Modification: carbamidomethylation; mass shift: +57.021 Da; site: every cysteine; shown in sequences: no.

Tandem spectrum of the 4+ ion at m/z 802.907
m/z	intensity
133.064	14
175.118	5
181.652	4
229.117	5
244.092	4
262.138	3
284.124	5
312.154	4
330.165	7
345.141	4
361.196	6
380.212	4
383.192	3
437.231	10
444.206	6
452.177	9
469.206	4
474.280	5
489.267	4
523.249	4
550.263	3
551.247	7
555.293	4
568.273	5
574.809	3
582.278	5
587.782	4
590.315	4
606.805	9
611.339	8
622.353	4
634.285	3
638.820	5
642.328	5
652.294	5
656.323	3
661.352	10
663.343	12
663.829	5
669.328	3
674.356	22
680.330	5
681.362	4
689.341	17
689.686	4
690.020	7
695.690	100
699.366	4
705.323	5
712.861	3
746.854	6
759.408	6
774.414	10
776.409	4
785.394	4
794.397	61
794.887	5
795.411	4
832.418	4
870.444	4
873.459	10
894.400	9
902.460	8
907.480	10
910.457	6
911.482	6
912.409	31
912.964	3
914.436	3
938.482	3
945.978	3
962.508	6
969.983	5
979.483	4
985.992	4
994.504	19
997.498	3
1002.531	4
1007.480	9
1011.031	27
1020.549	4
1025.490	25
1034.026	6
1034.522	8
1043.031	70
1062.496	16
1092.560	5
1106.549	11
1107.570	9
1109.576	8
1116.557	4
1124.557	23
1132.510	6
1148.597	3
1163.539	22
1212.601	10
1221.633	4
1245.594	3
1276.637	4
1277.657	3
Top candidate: QGPGEVTAGDIVPPAGVTVHNPGM(ox)HIATLNDK, probability 99%
Modified residues: oxidation on M24 | Monoisotopic mass: 3207.5983 Da | Intensity explained: 54% | Bond coverage: 17 of 31 | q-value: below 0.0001 | Protein: DNA-directed RNA polymerase subunit alpha (rpoA, P9WGZ1) | Neutral mass: 3207.599 Da
What each peak is:
int(AGD)	244.092
y2	262.138
int(PGE)	284.124
int(TAGD)	345.141
int(PGEV)	383.192
int(TLND)	444.206
b5-NH3	452.177
b5	469.206
y4	489.267
b6-H2O	550.263
b6-NH3	551.247
b6	568.273
y11-CH4SO²⁺	574.809
y5	590.315
y11²⁺	606.805
b7-NH3	652.294
y6	661.352
y19³⁺	663.343
y12²⁺	663.829
b7	669.328
y20³⁺	695.690
y15²⁺	832.418
b10-H2O	894.400
y17²⁺	910.457
y8	911.482
b10	912.409
y18²⁺	945.978
y19-CH4SO²⁺	962.508
y19-NH3²⁺	985.992
y19²⁺	994.504
a11	997.498
b11-H2O	1007.480
y20-CH4SO²⁺	1011.031
b11	1025.490
y20-H2O²⁺	1034.026
y20-NH3²⁺	1034.522
y20²⁺	1043.031
y21²⁺	1092.560
b12-H2O	1106.549
b12	1124.557
y11	1212.601
Probable second peptide in the scan: IDTLTCQYHLWR, 2+, precursor 803.40. Ions: y1 175.118, b2 229.117, b3 330.165, y2 361.196, y3 474.280, y4 611.339, y6 902.460, y7 1062.496, b9 1132.510, y8 1163.539, b10 1245.594

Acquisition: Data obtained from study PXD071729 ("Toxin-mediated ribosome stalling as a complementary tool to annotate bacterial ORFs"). Species: Mycobacterium tuberculosis H37Rv. Digestion was done with trypsin. Instrument: Orbitrap Eclipse.